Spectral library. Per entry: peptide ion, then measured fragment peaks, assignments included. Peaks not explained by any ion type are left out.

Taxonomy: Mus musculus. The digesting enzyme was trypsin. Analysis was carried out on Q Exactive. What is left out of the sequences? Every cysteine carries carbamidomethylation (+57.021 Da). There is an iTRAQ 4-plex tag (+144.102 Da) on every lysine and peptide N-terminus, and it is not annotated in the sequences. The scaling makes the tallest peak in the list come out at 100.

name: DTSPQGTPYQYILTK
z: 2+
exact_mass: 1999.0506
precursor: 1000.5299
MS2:
136.076; 11 "Y immonium" | 145.109; 26 "tag ion" | 226.119; 18 "internal-PQ" | 232.141; 12 "a1+" | 233.130; 14 "internal-PY-CO" | 260.136; 52 "b1+"
261.123; 14 "internal-PY" | 291.215; 66 "y1+" | 292.129; 10 "internal-YQ" | 361.185; 18 "b2+" | 384.187; 13 "internal-PQGT" | 389.181; 63 "internal-PYQ"
392.262; 76 "y2+" | 420.222; 33 "a3+" | 430.206; 40 "b3-H2O+" | 448.216; 100 "b3+" | 505.346; 47 "y3+" | 527.259; 10 "b4-H2O+"
552.245; 36 "internal-PYQY" | 618.433; 24 "y4+" | 645.329; 10 "a5+" | 665.330; 11 "internal-PYQYI" | 673.328; 21 "b5+" | 730.349; 21 "b6+"
781.495; 26 "y5+" | 803.404; 12 "a7+" | 813.391; 13 "b7-H2O+" | 831.400; 28 "b7+" | 909.550; 11 "y6+" | 1169.671; 20 "y8+"
$$$$
ID confidence: confident

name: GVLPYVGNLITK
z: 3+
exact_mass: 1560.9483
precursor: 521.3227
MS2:
136.076; 33 "Y immonium" | 145.108; 23 "tag ion" | 172.071; 8 "internal-GN" | 291.215; 67 "y1+" | 301.199; 19 "b2+" | 374.252; 15 "y2-H2O+"
386.288; 11 "a3+" | 392.262; 100 "y2+" | 414.283; 83 "b3+" | 505.347; 47 "y3+" | 511.336; 12 "b4+" | 618.431; 6 "y4+"
646.408; 16 "a5+" | 674.401; 57 "b5+" | 772.472; 8 "y6-NH3+" | 789.497; 12 "y6+" | 830.492; 9 "b7+" | 944.531; 15 "b8+"
$$$$
ID confidence: confident

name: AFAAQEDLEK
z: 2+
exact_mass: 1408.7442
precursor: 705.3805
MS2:
120.081; 5 "F immonium" | 145.108; 47 "tag ion" | 188.150; 24 "a1+" | 200.103; 6 "internal-AQ" | 216.146; 35 "b1+" | 219.112; 4 "internal-FA"
258.108; 4 "internal-QE" | 274.187; 5 "y1-NH3+" | 290.150; 5 "internal-FAA" | 291.215; 100 "y1+" | 335.220; 8 "a2+" | 363.215; 27 "b2+"
373.135; 6 "internal-QED" | 402.246; 21 "y2-H2O+" | 406.258; 13 "a3+" | 418.208; 4 "internal-FAAQ" | 420.257; 31 "y2+" | 434.252; 54 "b3+"
505.289; 32 "b4+" | 533.342; 46 "y3+" | 633.348; 9 "b5+" | 648.369; 21 "y4+" | 759.401; 8 "y5-H2O+" | 762.390; 4 "b6+"
777.411; 15 "y5+" | 877.415; 13 "b7+" | 887.456; 5 "y6-H2O+" | 888.445; 11 "y6-NH3+" | 905.473; 10 "y6+" | 976.502; 15 "y7+"
1047.546; 13 "y8+" | 1194.610; 10 "y9+"
$$$$
ID confidence: confident

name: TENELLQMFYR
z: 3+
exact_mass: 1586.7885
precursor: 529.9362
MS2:
101.071; 5 "Q immonium" | 102.055; 6 "E immonium" | 120.081; 15 "F immonium" | 136.076; 14 "Y immonium" | 145.108; 7 "tag ion" | 158.092; 7 "y1-NH3+"
175.119; 33 "y1+" | 242.150; 9 "internal-LQ" | 246.157; 6 "b1+" | 260.106; 4 "internal-QM" | 283.143; 4 "internal-FY-CO" | 311.137; 3 "internal-FY"
321.155; 11 "y2-NH3+" | 338.182; 11 "y2+" | 375.199; 9 "b2+" | 407.174; 3 "internal-QMF" | 468.224; 6 "y3-NH3+" | 485.250; 20 "y3+"
489.243; 27 "b3+" | 590.290; 18 "a4+" | 599.265; 3 "y4-NH3+" | 616.290; 45 "y4+" | 618.285; 100 "b4+" | 703.375; 6 "a5+"
727.324; 19 "y5-NH3+" | 731.369; 40 "b5+" | 744.350; 45 "y5+" | 844.452; 5 "b6+" | 857.434; 21 "y6+"
$$$$
ID confidence: confident

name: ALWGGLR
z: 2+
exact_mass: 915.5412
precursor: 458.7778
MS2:
112.087; 7 "R-NH3 immonium" | 145.108; 51 "tag ion" | 158.092; 20 "y1-NH3+" | 159.092; 22 "W immonium" | 175.119; 100 "y1+" | 188.151; 17 "a1+"
216.146; 31 "b1+" | 228.134; 6 "internal-GGL" | 271.176; 25 "y2-NH3+" | 288.203; 10 "y2+" | 301.129; 9 "internal-WGG" | 301.235; 7 "a2+"
329.230; 22 "b2+" | 345.226; 18 "y3+" | 385.219; 9 "y4-NH3+" | 402.246; 10 "y4+" | 487.313; 6 "a3+" | 588.326; 19 "y5+"
629.353; 13 "b5+" | 701.409; 24 "y6+"
$$$$
ID confidence: confident